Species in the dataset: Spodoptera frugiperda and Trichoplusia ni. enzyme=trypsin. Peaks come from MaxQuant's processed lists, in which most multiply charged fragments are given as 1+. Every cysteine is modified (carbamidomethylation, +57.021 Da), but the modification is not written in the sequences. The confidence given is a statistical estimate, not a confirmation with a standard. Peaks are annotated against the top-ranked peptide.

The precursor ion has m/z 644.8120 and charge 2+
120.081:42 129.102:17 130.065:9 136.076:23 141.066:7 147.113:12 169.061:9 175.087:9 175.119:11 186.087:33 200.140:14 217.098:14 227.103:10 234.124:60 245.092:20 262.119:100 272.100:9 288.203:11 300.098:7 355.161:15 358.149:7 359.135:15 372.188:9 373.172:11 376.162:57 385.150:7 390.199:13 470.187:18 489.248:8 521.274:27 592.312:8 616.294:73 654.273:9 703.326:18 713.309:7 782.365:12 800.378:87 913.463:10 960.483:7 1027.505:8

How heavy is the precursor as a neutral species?
Neutral mass = 2 × (m/z − 1.00728) = 1287.609 Da.

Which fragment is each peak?
m/z 120.08: imm F
m/z 129.10: y1-H2O
m/z 147.11: y1
m/z 227.10: PE internal
m/z 234.12: a2
m/z 245.09: b2-NH3
m/z 262.12: b2
m/z 355.16: PEQ internal
m/z 358.15: b3-H2O
m/z 359.14: b3-NH3
m/z 372.19: y3-H2O
m/z 373.17: y3-NH3
m/z 376.16: b3
m/z 390.20: y3
m/z 470.19: PEQD internal
m/z 489.25: b4
m/z 616.29: y5
m/z 654.27: PSPEQD internal
m/z 703.33: y6
m/z 782.37: y7-H2O
m/z 800.38: y7
m/z 913.46: y8

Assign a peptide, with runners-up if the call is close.
1. NFNLPSPEQDK: confident

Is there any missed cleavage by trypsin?
None.

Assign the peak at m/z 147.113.
m/z 147.113 is identified as y1, representing the last residue (K), charge 1+.

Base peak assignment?
Peak m/z 262.119 -> b2: the first 2 residues (NF), charge 1+.

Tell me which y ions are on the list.
y1, y3, y5, y6, y7 and y8.